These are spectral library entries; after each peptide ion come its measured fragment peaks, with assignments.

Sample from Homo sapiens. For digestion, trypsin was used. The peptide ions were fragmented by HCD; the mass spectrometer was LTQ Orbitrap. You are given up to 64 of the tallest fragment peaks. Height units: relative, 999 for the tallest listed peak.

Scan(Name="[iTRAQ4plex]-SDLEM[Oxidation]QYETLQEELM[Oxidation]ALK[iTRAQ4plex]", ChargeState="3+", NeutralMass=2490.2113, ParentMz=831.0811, mz_values=[103.054, 119.049, 120.081, 122.060, 127.086, 130.050, 130.065, 132.080, 136.076, 145.108, 147.044, 150.055, 167.081, 169.133, 180.102, 187.144, 195.076, 197.128, 212.103, 213.087, 223.071, 225.123, 231.098, 240.098, 241.082, 246.195, 247.107, 258.108, 259.074, 275.101, 277.085, 290.214, 291.216, 308.160, 347.169, 352.116, 369.142, 370.124, 372.159, 378.245, 387.150, 388.266, 400.699, 404.300, 430.242, 459.720, 460.253, 473.334, 475.338, 485.325, 514.232, 558.373, 589.295, 622.373, 671.459, 672.333, 735.458, 736.329, 753.356, 782.489, 800.391, 800.501, 864.392, 864.497], intensity_values=[48, 91, 120, 45, 42, 107, 43, 40, 337, 85, 44, 40, 136, 36, 59, 60, 161, 58, 90, 140, 43, 48, 36, 96, 113, 95, 60, 39, 47, 33, 37, 38, 999, 56, 382, 36, 44, 49, 44, 40, 53, 91, 63, 688, 53, 47, 238, 36, 647, 34, 34, 321, 393, 296, 167, 69, 141, 140, 57, 39, 46, 39, 197, 41], ann=["", "", "", "", "", "", "", "", "imm(Y)", "cleaved tag", "", "", "", "", "", "", "", "", "", "ET-H2O internal", "", "", "ET internal", "QE-H2O internal", "", "", "", "QE internal", "EM[Oxidation]-H2O internal", "", "EM[Oxidation] internal", "", "y1", "", "b2", "", "QEE-H2O internal", "", "", "", "QEE internal", "", "", "y2", "", "", "b3", "", "y3", "", "", "y4-CH4SO", "b4", "y4", "y5-CH4SO", "b5-CH4SO", "y5", "b5", "", "", "b6-CH4SO", "y6-CH4SO", "b6", "y6"])
Match confidence: very high, 99%

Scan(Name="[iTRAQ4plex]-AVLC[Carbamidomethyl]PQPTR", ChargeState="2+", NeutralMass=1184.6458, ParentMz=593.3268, mz_values=[100.084, 101.088, 136.075, 143.081, 145.108, 158.092, 167.082, 167.093, 171.077, 175.119, 181.097, 188.150, 216.145, 268.978, 274.153, 285.010, 287.219, 291.214, 315.213, 348.237, 355.069, 362.251, 373.219, 375.199, 379.209, 388.268, 400.303, 419.725, 428.297, 445.290, 451.249, 460.218, 461.285, 485.284, 494.236, 497.319, 505.253, 510.267, 522.280, 526.274, 529.309, 560.334, 573.302, 576.291, 586.330, 588.330, 595.283, 598.331, 614.313, 646.352, 648.322, 687.379, 696.327, 697.368, 724.326, 727.400, 758.360, 784.431, 799.371, 811.351, 841.454, 871.445, 970.512, 1041.555], intensity_values=[101, 199, 96, 103, 529, 119, 110, 98, 115, 293, 99, 225, 521, 168, 110, 142, 107, 979, 463, 123, 96, 847, 249, 104, 170, 106, 213, 104, 363, 111, 273, 358, 102, 148, 136, 379, 95, 95, 460, 125, 421, 112, 130, 155, 515, 109, 254, 999, 188, 150, 151, 361, 407, 96, 920, 110, 511, 322, 178, 94, 171, 214, 146, 143], ann=["", "", "", "", "cleaved tag", "y1-NH3", "", "", "", "y1", "", "a1", "b1", "", "", "", "a2", "", "b2", "", "", "", "y3", "", "", "", "a3", "", "b3", "", "", "", "", "", "", "", "", "", "", "", "", "a4", "", "", "", "b4", "", "y5", "", "", "", "", "", "", "", "", "y6", "", "", "", "", "y7", "y8", ""])
Match confidence: very high, 99%